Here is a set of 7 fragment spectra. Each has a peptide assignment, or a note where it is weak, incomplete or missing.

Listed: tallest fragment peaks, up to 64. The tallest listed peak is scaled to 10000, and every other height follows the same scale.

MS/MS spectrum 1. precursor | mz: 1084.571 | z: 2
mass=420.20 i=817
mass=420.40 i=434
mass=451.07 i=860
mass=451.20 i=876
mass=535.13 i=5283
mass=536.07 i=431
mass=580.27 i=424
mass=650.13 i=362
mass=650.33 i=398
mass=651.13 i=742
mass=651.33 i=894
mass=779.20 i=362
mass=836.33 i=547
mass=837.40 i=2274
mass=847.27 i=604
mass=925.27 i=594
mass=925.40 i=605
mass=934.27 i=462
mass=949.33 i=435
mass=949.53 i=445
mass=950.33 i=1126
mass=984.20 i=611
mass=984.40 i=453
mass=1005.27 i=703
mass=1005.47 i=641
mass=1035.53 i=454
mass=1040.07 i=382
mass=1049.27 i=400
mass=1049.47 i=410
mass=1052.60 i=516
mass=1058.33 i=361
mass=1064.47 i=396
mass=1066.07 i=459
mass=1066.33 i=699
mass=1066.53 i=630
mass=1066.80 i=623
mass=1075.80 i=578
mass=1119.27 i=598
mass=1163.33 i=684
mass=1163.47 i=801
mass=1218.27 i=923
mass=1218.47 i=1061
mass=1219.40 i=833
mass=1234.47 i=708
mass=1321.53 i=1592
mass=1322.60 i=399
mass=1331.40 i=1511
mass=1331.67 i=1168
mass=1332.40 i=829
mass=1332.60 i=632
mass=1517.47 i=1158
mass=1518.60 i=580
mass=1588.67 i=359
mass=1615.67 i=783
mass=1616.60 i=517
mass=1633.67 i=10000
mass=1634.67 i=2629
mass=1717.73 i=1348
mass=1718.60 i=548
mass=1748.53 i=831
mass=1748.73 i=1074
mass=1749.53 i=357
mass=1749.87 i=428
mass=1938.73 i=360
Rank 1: (+304.21)-DDPSQSANVLGEAQ(+0.98)K(+304.21), high
Identified fragments: y_13 = 1633.67, b_2 = 535.13, y_13 13C = 1634.67, y_5 = 837.40, y_10 = 1321.53, b_10 = 1331.40, b_14 = 1717.73, b_12 = 1517.47, y_6 = 950.33, y_14 = 1748.73, b_9 = 1218.47, y_3 = 651.33, y_1 = 451.20, b_9 13C = 1219.40, b_1 = 420.20, y_8 = 1163.47, y_13-H2O = 1615.67, y_9 = 1234.47, b_7 = 1005.27, b_5 = 847.27, b_8 = 1119.27, b_14 13C = 1718.60, b_6 = 934.27, b_2 13C = 536.07, y_2 = 580.27, y_7 = 1049.47, y_10 13C = 1322.60, b_13 = 1588.67

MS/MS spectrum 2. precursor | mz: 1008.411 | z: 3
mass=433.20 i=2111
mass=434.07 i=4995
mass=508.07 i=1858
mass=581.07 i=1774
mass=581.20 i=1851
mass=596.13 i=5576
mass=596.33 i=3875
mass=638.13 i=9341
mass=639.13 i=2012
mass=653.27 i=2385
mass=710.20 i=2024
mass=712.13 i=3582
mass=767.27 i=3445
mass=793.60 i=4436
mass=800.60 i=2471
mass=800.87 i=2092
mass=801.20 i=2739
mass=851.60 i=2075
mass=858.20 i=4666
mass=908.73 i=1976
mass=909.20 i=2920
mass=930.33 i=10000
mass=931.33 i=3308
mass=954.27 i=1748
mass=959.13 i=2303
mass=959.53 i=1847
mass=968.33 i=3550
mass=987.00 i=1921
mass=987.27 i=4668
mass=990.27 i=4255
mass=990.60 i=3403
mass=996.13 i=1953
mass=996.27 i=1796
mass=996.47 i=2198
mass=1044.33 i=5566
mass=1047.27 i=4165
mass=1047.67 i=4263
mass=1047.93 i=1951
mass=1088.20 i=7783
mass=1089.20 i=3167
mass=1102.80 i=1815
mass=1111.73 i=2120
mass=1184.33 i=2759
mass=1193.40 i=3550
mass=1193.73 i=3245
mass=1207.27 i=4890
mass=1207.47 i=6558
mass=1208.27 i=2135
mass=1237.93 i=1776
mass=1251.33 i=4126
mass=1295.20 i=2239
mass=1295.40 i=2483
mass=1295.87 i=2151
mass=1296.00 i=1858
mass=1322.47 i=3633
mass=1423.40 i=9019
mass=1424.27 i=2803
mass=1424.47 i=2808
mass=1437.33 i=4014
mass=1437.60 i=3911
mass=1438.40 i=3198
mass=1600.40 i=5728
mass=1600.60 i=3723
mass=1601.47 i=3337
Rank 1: (+304.21)-GAYGGGYGGYDDYN(+0.98)GYN(+0.98)DGYGFGSDR, fairly high
Identified fragments: b_7 = 930.33, y_6 = 638.13, y_13 = 1423.40, y_10 = 1088.20, b_10 = 1207.47, b_13 = 1600.40, b_3 = 596.13, b_9 = 1044.33, y_4 = 434.07, b_8 = 987.27, y_8 = 858.20, y_14^2 = 793.60, y_19^2 = 1047.67, y_17^2 = 990.27, y_11 = 1251.33, b_12 = 1437.33, b_11 = 1322.47, y_13^2 = 712.13, b_16^2 = 968.33, b_20^2 = 1193.40, b_6 = 767.27, b_7 13C = 931.33, y_10 13C = 1089.20, y_16^2 = 909.20, y_13 13C = 1424.27, b_20-H2O^2 = 1184.33, y_7 = 801.20, b_22^2 = 1295.40, b_13^2 = 800.60, b_4 = 653.27, b_10 13C = 1208.27, b_19^2 = 1111.73, b_2 = 433.20, y_15^2 = 851.60, b_5 = 710.20, y_6 13C = 639.13, y_5 = 581.20, b_19-H2O^2 = 1102.80

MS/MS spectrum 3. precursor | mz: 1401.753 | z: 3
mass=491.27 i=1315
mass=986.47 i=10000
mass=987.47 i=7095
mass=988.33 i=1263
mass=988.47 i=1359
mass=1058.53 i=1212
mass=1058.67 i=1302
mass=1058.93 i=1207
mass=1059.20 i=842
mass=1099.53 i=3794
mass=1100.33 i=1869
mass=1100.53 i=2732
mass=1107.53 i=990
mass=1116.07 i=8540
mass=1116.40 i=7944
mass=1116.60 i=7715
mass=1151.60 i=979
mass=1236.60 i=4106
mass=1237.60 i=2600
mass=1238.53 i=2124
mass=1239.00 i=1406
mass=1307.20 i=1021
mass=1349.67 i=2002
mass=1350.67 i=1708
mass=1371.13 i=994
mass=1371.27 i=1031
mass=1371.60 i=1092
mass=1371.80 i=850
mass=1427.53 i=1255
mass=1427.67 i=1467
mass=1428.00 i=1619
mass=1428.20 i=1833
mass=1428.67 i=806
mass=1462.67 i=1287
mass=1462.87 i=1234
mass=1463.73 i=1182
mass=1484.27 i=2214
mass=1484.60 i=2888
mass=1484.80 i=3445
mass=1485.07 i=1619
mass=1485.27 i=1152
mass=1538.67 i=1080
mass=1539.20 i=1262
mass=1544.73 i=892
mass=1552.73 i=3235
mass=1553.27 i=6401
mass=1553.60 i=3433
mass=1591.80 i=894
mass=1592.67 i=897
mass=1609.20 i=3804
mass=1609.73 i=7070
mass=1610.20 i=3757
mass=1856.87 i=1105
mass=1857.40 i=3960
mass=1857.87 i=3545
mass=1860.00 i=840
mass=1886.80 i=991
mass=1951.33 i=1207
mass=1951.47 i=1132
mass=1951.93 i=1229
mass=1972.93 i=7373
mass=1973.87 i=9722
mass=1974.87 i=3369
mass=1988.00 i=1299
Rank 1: (+304.21)-ADNK(+304.21)FNK(+304.21)EQQN(+0.98)AFYEILHLPNLTEEQR, fairly high
Identified fragments: y_8 = 986.47, y_16 13C = 1973.87, b_11^2 = 1116.07, y_16 = 1972.93, y_8 13C = 987.47, b_19^2 = 1609.73, b_18^2 = 1553.27, y_10 = 1236.60, y_25^2 = 1857.40, y_9 = 1099.53, b_17^2 = 1484.80, y_10 13C = 1237.60, y_11 = 1349.67, y_9 13C = 1100.33, b_16^2 = 1428.20, y_11 13C = 1350.67, b_2 = 491.27, b_10^2 = 1058.67, b_9 = 1988.00, y_12 = 1462.67, b_25^2 = 1951.33, b_15^2 = 1371.60, b_24^2 = 1886.80, b_12^2 = 1151.60, y_13 13C = 1592.67, y_13 = 1591.80, b_8 = 1860.00

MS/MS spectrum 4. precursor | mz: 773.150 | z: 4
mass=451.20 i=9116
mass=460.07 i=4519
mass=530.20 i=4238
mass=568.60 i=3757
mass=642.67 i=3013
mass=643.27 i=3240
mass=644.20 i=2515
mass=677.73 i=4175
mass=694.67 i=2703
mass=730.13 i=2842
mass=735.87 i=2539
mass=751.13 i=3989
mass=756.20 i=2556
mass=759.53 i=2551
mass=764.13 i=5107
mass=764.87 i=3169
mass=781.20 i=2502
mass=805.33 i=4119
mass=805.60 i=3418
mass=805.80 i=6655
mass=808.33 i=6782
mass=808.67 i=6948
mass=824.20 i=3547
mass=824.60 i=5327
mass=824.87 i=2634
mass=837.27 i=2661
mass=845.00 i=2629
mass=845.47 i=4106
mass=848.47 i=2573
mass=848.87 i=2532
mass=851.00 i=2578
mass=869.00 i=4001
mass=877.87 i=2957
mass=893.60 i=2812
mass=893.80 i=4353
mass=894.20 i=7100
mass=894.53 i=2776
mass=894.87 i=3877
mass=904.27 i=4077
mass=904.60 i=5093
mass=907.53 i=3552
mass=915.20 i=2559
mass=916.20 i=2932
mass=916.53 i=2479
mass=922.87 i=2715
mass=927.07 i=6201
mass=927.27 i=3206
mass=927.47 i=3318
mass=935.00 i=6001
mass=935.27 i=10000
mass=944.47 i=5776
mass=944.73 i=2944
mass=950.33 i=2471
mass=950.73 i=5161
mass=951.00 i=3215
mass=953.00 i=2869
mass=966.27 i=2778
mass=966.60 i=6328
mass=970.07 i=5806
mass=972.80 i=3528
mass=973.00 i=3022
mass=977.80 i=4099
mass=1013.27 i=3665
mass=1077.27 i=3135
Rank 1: (+304.21)-SVDETTQAM(+15.99)AFDGIIFQGQSLK(+114.03)IR, low
Identified fragments: b_14^2 = 894.20, b_15^2 = 950.73, y_3 = 530.20, y_16^2 = 977.80, y_15^2 = 904.27, y_17^2 = 1013.27, y_4 = 643.27, y_18^2 = 1077.27, b_13^2 = 837.27

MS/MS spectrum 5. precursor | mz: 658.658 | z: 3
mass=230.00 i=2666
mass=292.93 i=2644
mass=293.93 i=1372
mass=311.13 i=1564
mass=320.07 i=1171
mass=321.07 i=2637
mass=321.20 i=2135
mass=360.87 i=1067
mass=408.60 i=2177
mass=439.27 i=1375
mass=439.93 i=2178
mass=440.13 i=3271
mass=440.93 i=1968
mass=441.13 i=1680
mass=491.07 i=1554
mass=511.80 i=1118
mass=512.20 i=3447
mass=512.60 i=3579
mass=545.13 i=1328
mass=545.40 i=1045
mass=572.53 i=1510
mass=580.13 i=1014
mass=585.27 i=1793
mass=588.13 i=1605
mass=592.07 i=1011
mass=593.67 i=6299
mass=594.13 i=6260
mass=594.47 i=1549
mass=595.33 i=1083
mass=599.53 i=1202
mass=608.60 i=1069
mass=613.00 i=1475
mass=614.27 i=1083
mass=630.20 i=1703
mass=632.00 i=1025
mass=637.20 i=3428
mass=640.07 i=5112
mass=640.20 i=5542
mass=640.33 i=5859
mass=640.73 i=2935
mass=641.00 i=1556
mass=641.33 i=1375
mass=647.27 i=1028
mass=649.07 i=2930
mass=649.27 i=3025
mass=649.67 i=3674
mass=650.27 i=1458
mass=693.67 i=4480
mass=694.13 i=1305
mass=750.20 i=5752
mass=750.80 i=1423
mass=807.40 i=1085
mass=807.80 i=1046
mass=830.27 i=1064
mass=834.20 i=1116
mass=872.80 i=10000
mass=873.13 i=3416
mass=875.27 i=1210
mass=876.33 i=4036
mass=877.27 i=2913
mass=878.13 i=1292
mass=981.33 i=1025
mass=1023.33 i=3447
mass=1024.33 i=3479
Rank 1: (+304.21)-DQQSAFYEILNMPN, fairly high
Identified fragments: b_12^2 = 872.80, b_10^2 = 750.20, b_9^2 = 693.67, b_8^2 = 637.20, y_2 = 230.00, y_5 = 588.13, b_11^2 = 807.40, y_7 = 830.27, b_6 = 981.33

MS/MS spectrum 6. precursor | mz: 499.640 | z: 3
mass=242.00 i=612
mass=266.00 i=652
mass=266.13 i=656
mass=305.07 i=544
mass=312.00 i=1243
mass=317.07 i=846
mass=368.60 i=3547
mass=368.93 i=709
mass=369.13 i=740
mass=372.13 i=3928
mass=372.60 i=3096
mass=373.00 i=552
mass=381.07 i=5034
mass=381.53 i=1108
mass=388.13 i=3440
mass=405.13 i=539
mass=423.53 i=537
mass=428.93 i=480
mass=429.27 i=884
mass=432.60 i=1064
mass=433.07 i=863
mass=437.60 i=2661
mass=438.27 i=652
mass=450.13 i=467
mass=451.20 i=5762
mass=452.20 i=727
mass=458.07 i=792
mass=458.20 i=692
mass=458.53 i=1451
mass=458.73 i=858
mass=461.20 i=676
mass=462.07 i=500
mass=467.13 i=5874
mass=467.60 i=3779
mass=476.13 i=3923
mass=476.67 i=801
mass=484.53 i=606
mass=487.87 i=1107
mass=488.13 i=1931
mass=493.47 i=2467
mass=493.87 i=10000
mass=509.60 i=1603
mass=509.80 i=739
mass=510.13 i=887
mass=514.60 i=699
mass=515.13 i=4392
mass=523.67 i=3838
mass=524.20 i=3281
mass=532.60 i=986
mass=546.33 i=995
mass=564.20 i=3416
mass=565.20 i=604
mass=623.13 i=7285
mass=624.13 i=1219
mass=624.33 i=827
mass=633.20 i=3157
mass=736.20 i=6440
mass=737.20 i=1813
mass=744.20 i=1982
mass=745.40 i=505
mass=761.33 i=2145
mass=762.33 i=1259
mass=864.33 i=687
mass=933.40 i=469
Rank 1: (+304.21)-NGFIQS(-18.01)LK(+304.21), fairly high
Identified fragments: b_3 = 623.13, b_4 = 736.20, b_6^2 = 467.13, y_1 = 451.20, y_4^2 = 381.07, b_2 = 476.13, b_7^2 = 523.67, b_4^2 = 368.60, y_2 = 564.20, y_3 = 633.20, y_5^2 = 437.60, prec-H2O^3 = 493.47, y_4 = 761.33, b_4 13C = 737.20, y_4 13C = 762.33, b_3 13C = 624.13, b_5^2 = 432.60, y_3^2 = 317.07, y_1 13C = 452.20, b_7-H2O^2 = 514.60, b_5 = 864.33, y_2 13C = 565.20, b_5-H2O^2 = 423.53, b_6 = 933.40

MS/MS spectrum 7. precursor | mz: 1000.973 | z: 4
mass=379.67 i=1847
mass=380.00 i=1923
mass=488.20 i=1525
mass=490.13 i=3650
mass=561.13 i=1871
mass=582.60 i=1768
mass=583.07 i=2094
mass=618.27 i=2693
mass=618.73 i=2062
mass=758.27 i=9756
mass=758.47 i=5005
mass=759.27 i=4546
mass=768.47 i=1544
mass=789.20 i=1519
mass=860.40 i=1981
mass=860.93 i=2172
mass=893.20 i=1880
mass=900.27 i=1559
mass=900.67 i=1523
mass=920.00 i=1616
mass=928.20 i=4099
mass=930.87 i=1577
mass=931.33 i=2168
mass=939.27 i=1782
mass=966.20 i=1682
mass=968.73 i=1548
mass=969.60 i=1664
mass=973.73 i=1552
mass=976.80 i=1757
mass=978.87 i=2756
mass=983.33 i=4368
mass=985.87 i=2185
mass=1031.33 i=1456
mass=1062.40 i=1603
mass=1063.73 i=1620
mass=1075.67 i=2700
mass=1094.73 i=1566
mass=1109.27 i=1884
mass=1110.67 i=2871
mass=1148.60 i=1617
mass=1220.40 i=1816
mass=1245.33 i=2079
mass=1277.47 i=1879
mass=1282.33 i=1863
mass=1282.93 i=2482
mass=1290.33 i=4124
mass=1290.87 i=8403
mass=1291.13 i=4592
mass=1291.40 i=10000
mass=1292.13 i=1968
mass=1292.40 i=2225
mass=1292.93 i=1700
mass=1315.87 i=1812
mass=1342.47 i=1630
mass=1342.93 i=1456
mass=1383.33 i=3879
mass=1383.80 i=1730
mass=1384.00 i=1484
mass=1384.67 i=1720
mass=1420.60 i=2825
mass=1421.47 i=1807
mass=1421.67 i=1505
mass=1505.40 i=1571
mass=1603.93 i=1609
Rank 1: (+304.21)-GQPGNAYDGAGQPSAAYLSMSQ(+0.98)GAVANANSTPPPYER with an M+1 precursor, very low; (+304.21)-GQPGNAYDGAGQ(+0.98)PSAAYLSMSQGAVANANSTPPPYER with an M+1 precursor, very low
Identified fragments, assuming the first: y_6 or b_5 = 758.27, y_25^2 = 1290.87, y_27^2 = 1383.33, b_2 = 490.13, b_12 = 1420.60, y_11 = 1245.33, y_6^2 or b_5^2 = 379.67, b_12 13C = 1421.47, b_25^2 = 1342.47

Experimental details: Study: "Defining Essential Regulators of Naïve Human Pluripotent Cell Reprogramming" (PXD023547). The sample derives from Homo sapiens. Dual cross-linking (DSG, formaldehyde), feeder depletion, nuclear chromatin sonication, anti-PCGF3+5 immunoprecipitation, on-bead trypsin digestion, TMT 16-plex labelling (qPLEX-RIME), Orbitrap Fusion Lumos LC-MS/MS; processed in Proteome Discoverer. Recorded for this sample: material: pluripotent stem cell chromatin; extract: anti-PCGF3+5 chromatin immunoprecipitation (RIME). Proteolysis: trypsin. Fragmentation was carried out by CID, with Orbitrap Fusion Lumos as the instrument. Fragment m/z values are accurate only to about 0.5.